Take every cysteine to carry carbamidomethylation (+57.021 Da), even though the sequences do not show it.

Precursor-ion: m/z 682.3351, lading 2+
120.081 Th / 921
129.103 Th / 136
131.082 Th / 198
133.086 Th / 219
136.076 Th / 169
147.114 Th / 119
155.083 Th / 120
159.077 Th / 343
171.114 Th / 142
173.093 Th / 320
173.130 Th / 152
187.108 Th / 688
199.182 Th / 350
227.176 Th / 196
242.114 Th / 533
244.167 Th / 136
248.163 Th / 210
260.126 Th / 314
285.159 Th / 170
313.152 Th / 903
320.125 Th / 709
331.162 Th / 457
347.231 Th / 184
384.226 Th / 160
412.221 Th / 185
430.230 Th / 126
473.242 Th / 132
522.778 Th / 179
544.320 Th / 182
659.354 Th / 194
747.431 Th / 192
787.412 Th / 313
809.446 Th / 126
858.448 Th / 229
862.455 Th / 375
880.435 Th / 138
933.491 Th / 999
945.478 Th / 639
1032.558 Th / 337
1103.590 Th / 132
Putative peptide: DGFVSAQDSGRPK - 99%
Mods: none; Elemental formula: C57H90N18O21; Calculated mass: 1362.6528 Da; Precursor error: +2.1 ppm; Share of listed intensity explained: 32%; Bonds covered: 8 of 12; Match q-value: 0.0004; Protein match: glutamine--fructose-6-phosphate transaminase (isomerizing) (AXG93_1587s1310, A0A176WP27); Residues: 243-255; Protein's organism: Marchantia polymorpha; Observed mass: 1362.656 Da; Residues the ladder does not order: D1-F3, S9-R11
Fragment matches:
120.081: imm F
320.125: b3
945.478: y9
787.412: y7
858.448: y8
659.354: y6
544.320: y5
522.778: y10++
244.167: y2
129.103: y1-H2O
473.242: y9++
147.114: y1

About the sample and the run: Derived from Marchantia polymorpha. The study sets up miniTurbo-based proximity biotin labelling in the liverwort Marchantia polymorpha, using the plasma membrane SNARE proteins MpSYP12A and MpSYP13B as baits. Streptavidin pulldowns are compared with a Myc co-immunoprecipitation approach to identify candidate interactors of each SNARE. The proteins were cleaved with trypsin. How were the spectra acquired? On Q Exactive, using HCD.